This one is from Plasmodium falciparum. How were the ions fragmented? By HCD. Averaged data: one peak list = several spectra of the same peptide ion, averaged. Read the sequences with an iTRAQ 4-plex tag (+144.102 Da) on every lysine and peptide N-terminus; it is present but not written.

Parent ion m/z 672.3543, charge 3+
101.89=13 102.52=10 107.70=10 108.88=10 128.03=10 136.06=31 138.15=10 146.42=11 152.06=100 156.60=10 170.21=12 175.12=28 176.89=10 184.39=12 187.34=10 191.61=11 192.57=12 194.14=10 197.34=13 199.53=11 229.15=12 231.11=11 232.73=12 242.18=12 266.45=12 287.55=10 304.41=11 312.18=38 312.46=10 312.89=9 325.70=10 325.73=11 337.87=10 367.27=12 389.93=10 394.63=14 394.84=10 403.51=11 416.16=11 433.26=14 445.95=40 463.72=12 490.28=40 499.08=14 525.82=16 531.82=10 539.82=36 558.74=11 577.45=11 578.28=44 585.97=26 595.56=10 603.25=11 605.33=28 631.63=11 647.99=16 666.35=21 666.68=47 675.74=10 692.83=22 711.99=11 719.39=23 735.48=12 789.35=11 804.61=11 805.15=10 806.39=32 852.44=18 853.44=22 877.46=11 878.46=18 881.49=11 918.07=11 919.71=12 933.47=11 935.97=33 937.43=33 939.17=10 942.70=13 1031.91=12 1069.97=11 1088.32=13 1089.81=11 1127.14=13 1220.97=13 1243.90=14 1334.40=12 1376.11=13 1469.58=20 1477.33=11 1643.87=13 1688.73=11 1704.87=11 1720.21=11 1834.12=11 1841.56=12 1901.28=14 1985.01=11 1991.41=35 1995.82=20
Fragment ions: 666.68 precursor-NH3^3+, 578.28 y_4, 490.28 b_6^2+, 312.18 y_2, 539.82 b_7^2+, 937.43 y_7, 806.39 y_6, 605.33 b_8^2+, 175.12 y_1, 585.97 y_13^3+, 719.39 b_10^2+, 692.83 y_11^2+, 666.35 precursor-H2O^3+, 878.46 y_13^2+, 852.44 b_12^2+, 433.26 b_5^2+
First choice: DVKPHNVMIDHEHR [high, 99%]
Monoisotopic mass: 2014.0410 Da | Cleavages seen: 9 of 13 | Order not fixed by the main ion series: V2-K3, P4-H5, I9-D10, H11-E12